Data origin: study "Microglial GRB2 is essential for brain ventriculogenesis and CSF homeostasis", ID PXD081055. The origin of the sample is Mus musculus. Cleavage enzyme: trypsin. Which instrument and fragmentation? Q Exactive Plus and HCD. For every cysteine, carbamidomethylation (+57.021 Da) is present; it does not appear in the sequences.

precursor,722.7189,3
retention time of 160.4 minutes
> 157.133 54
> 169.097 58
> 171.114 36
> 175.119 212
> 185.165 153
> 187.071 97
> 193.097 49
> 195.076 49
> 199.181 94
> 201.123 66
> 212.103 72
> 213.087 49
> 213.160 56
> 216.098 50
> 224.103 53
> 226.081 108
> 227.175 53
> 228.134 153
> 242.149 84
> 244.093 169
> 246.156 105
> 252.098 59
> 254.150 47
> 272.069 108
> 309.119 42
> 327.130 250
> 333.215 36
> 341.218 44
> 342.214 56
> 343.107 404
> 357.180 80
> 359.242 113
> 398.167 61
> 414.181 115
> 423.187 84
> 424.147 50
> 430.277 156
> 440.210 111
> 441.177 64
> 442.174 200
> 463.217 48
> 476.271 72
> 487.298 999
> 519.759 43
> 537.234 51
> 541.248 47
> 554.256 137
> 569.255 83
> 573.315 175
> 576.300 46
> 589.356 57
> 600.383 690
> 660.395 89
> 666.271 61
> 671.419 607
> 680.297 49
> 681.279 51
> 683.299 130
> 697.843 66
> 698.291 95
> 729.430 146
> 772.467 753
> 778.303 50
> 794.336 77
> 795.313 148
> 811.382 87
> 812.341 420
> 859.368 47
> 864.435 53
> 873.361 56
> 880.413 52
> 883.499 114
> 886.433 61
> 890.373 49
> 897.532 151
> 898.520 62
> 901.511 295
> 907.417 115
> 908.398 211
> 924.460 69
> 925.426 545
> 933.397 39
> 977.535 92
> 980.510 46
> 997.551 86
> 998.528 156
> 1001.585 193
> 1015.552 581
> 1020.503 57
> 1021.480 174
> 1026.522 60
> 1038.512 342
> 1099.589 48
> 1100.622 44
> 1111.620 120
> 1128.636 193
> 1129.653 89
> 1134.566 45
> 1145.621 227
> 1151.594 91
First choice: NPDNLEELLLNETALGALAR
Estimated probability: 99%
Mods: none
Mass error: +0.9 ppm
Intensity explained: 68%
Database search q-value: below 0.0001
Species: Mus musculus
Labelled peaks: 175.119 [y1]; 246.156 [y2]; 359.242 [y3]; 430.277 [y4]; 487.298 [y5]; 600.383 [y6]; 671.419 [y7]; 772.467 [y8]; 901.511 [y9]; 1015.552 [y10]; 1128.636 [y11]; 212.103 [b2]; 327.130 [b3]; 441.177 [b4]; 554.256 [b5]; 683.299 [b6]; 812.341 [b7]; 925.426 [b8]; 1038.512 [b9]; 1151.594 [b10]; 342.214 [y3-NH3]; 883.499 [y9-H2O]; 997.551 [y10-H2O]; 998.528 [y10-NH3]; 1111.620 [y11-NH3]; 195.076 [b2-NH3]; 309.119 [b3-H2O]; 424.147 [b4-NH3]; 537.234 [b5-NH3]; 666.271 [b6-NH3]; 794.336 [b7-H2O]; 795.313 [b7-NH3]; 907.417 [b8-H2O]; 908.398 [b8-NH3]; 1020.503 [b9-H2O]; 1021.480 [b9-NH3]; 1134.566 [b10-NH3]; 171.114 [internal LG]; 199.181 [internal LL-CO]; 213.087 [internal PD]; 216.098 [internal NE-CO]; 226.081 [internal NE-H2O]; 227.175 [internal LL]; 228.134 [internal NL]; 242.149 [internal ALG]; 244.093 [internal NE]; 341.218 [internal LLN]; 440.210 [internal PDNL]; 569.255 [internal PDNLE]